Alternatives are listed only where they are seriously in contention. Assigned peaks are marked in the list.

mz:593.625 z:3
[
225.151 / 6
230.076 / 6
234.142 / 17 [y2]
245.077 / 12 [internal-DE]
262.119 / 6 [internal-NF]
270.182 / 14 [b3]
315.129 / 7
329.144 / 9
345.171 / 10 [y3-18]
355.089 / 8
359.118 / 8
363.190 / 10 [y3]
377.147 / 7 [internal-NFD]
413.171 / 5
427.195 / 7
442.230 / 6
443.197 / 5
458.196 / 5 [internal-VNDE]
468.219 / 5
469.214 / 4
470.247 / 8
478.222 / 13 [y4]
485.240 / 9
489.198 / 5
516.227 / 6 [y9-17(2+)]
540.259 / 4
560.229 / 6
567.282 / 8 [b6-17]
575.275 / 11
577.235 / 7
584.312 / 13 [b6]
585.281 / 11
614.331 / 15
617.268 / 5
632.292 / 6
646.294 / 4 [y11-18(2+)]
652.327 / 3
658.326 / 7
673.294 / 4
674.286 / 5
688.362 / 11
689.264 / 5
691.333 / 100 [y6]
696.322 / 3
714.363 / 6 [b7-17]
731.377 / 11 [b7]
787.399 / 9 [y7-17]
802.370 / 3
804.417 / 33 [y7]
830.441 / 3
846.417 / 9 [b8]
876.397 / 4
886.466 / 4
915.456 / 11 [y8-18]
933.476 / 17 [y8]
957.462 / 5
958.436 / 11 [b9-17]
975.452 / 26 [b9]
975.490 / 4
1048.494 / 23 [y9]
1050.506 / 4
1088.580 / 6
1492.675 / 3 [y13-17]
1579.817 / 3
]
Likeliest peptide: VAVAENFDELVNDESK
Estimated confidence: near certain, 99%
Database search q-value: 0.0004
Protein match: Protein disulfide-isomerase (pdia3.S, Q7ZWU3)
Position in protein: 377-392
Protein's organism: Xenopus laevis
Residues whose order the peaks leave open: V1-V3, A4-N6, V11-N12, S15-K16

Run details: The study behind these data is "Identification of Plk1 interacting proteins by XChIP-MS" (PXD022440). This one is from Xenopus laevis. The study asks which chromatin-bound and nuclear proteins interact with Polo-like kinase 1 during unperturbed DNA replication in Xenopus egg extracts. Sperm nuclei replicated in extract for 15 or 60 minutes were cross-linked, their chromatin was sheared, and it was immunoprecipitated with anti-Plk1 or pre-immune control serum before shotgun proteomics. The sample: material: chromatin immunoprecipitate from sperm nuclei replicated in egg extract; extract: formaldehyde cross-linked chromatin immunoprecipitation, in-gel tryptic digest. For digestion, trypsin was used. Note that the instrument was TripleTOF 4600.